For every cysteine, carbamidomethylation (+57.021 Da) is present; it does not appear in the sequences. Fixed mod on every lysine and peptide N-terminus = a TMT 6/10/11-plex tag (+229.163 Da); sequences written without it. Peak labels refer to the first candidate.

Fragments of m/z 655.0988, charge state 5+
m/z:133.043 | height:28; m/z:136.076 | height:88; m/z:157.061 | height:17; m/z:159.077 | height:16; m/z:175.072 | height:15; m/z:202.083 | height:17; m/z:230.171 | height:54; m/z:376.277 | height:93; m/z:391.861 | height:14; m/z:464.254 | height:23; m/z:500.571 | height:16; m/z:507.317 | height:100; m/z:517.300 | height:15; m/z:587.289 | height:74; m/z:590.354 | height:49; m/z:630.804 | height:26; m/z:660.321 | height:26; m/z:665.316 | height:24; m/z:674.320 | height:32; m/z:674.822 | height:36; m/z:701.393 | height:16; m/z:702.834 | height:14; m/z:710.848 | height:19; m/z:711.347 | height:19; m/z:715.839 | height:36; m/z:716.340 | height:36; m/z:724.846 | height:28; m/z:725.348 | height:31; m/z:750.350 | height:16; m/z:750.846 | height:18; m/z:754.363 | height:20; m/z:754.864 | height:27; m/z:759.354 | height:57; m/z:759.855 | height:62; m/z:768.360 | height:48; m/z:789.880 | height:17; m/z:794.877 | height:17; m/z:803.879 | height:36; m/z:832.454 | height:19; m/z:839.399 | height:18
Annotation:
mz,ion
133.043,imm. C(cam)
136.076,imm. Y
157.061,int(SS-H2O)
159.077,int(SA)
175.072,int(SS)
202.083,int(SN)
230.171,intact tag
376.277,y1
391.861,b7^3
464.254,b5^2
507.317,y2
587.289,b7^2
590.354,y3-CH4SO
630.804,b8^2
665.316,b9-H2O^2
674.320,b9^2
674.822,b9^2 iso1
715.839,b10-H2O^2
716.340,b10-H2O^2 iso1
724.846,b10^2
725.348,b10^2 iso1
759.354,b11-H2O^2
759.855,b11-H2O^2 iso1
768.360,b11^2
794.877,b12-H2O^2
803.879,b12^2
832.454,y5-CH4SO
839.399,b13^2
First choice: FERQHMDSSTSAASSSNYCNQM[Oxidation]MK
Chance of being right: 85%
Other candidates: none in contention
Mods: oxidation on M22
Elemental formula: C127[13C]8H213N37[15N]2O47S4
Monoisotopic mass: 3270.4568 Da
Mass error: +0.3 ppm
Backbone bonds with an ion: 10 of 23
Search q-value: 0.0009
Protein match: Ribonuclease pancreatic (RNASE1, P61823)
Protein positions: 34-57
Protein's organism: Bos taurus
Measured neutral mass: 3270.458 Da

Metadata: The sample was sourced from Mus musculus. Sample conditions: strain: C3H/10T1/2; material: cell lysate; extract: 4xS1m aptamer RNA pulldown, RNase A eluate. Protein digestion was performed with trypsin. Acquisition details: instrument LTQ Orbitrap Elite, fragmentation HCD.